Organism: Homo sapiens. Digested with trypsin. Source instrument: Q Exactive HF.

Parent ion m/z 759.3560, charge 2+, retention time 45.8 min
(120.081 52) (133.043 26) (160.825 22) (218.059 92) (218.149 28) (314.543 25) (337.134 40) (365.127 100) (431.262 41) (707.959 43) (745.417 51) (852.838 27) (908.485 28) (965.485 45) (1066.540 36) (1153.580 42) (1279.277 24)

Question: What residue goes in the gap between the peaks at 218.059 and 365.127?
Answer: The distance between the peaks is 147.068, which fits the residue mass of phenylalanine (F), 147.068.

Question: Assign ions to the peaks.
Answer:
mz,ion
218.149,y2
431.262,y4
745.417,y8
908.485,y9
1066.540,y11
1153.580,y12
218.059,b2
365.127,b3
133.043,a1
337.134,a3
120.081,imm. F

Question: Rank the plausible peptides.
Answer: C[+57.0215]GFSTGYGSAVNVAK
Match probability: 99%

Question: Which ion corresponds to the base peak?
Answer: The signal at m/z 365.127 corresponds to b3, namely the first 3 residues (CGF), charge 1+.